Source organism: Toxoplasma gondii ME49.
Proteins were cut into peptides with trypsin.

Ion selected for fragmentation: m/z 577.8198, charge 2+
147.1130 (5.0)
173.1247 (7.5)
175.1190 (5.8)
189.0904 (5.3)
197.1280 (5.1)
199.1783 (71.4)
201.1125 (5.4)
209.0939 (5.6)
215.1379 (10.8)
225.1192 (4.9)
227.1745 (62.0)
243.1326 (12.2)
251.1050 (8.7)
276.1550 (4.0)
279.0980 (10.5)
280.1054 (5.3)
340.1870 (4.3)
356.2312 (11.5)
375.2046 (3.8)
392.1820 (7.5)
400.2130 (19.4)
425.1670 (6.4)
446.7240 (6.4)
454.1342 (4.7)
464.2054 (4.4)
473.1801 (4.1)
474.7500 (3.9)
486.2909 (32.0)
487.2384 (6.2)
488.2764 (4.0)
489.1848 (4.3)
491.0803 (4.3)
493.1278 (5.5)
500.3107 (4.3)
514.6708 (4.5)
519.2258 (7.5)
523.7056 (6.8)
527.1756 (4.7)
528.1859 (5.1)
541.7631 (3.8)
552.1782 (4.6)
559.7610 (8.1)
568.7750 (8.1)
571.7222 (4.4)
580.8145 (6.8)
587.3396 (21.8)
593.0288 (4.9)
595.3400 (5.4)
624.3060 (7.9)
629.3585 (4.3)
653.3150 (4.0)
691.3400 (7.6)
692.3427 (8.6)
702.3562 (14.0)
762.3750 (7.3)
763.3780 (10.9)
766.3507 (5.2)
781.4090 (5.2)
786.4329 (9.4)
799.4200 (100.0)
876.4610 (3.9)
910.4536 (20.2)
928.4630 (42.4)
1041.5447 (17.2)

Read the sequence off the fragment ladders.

Precursor (2+) at m/z 577.8198: neutral mass 1153.625 Da.

y ladder from the C-terminus, baseline water + proton = 19.018:
y1 147.1130: +128.0952 = K
y2 276.1550: +129.0420 = E
y4 486.2909: +210.1359 = a gap that may be L/I + P (this step gives no order)
y5 587.3396: +101.0487 = T
y7 799.4200: +212.0804 = a gap that may be D + P (this step gives no order)
y8 928.4630: +129.0430 = E
y9 1041.5447: +113.0817 = L/I
Gap between the last y ion and the whole peptide (MH+): 113.09 = L/I

Partial sequence: LLE<gap 212.0804>T<gap 210.1359>EK. Mass does not tell L from I, so L stands for either.

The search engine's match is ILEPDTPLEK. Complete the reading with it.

212.0804: PD, 212.080 by calculation
210.1359: PL, 210.137 by calculation
Whole peptide: calculated 1153.623 Da, measured 1153.625.

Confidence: secure, 99%
Fragment ions:
y1+	147.1130
a2+	199.1783
internal LE-CO	215.1379
b2+	227.1745
internal LE	243.1326
y2+	276.1550
internal LEP	340.1870
y7++	400.2130
y4+	486.2909
y5+	587.3396
internal PDTPLE	653.3150
y7-H2O+	781.4090
y7+	799.4200
y8-H2O+	910.4536
y8+	928.4630
y9+	1041.5447